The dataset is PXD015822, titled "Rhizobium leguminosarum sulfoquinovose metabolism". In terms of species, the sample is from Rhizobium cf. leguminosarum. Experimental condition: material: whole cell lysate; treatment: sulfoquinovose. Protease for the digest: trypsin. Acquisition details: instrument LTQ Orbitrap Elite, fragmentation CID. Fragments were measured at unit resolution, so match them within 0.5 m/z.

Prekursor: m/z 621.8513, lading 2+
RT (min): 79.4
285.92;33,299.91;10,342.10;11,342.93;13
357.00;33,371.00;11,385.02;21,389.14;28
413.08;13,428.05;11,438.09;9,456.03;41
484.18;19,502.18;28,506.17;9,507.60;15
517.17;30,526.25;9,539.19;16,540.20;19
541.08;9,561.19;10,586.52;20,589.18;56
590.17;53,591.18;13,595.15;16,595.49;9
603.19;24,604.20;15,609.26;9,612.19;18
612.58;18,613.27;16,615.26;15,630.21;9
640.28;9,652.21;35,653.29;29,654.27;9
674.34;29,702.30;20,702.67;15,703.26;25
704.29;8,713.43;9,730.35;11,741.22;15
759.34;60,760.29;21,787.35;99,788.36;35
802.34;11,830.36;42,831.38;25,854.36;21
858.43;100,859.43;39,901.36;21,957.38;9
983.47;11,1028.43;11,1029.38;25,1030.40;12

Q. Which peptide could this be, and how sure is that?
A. LDLAAGVDVEIK
Certainty: confident, 99%

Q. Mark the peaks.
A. 389.14 (y3), 603.19 (y5), 702.30 (y6), 759.34 (y7), 830.36 (y8), 901.36 (y9), 342.10 (b3), 413.08 (b4), 484.18 (b5), 640.28 (b7), 854.36 (b9), 983.47 (b10), 760.29 (y7 M+1), 831.38 (y8 M+1)

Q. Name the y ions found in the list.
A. y3, y5, y6, y7, y8 and y9.

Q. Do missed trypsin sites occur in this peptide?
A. Zero.

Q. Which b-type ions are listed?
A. b3, b4, b5, b7, b9 and b10.

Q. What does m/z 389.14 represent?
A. The peak at m/z 389.14 belongs to y3, i.e. the last 3 residues (EIK), charge 1+.